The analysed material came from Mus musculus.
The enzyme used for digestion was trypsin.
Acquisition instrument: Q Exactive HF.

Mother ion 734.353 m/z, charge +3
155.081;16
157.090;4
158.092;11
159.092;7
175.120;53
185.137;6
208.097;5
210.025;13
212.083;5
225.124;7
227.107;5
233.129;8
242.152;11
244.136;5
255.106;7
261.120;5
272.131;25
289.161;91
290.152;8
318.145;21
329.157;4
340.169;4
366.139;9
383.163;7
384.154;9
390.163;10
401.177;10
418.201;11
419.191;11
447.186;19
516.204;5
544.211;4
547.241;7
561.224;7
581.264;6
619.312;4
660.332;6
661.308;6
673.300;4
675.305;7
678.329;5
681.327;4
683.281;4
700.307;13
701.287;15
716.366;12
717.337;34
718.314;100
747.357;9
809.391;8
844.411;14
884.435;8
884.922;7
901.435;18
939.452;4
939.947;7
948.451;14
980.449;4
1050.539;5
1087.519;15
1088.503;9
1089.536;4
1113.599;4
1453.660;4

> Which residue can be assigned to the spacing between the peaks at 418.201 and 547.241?
Difference 129.040, in line with glutamate (E) (residue mass 129.043).

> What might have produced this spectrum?
1) LQQASRPAM[Oxidation]DWGPSLEENR (0.99)

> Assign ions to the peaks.
155.081 internal GP, 158.092 y1-NH3, 159.092 W immonium, 175.120 y1, 225.124 b2-NH3, 242.152 b2, 272.131 y2-NH3, 289.161 y2, 401.177 y3-NH3, 418.201 y3, 547.241 y4, 660.332 y5, 675.305 y11++, 747.357 y6, 844.411 y7, 901.435 y8, 948.451 b17-NH3++, 980.449 y17++, 1087.519 y9, 1453.660 y13-CH4SO

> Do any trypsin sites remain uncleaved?
None.

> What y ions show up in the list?
y1, y2, y3, y4, y5, y6, y7, y8, y9, y11 and y17.

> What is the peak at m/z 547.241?
The ion observed at m/z 547.241 is y4. It represents the last 4 residues (EENR), charge 1+.

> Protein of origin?
Sodium-dependent proline transporter (Slc6a7, Q6PGE7), residues 569 to 587.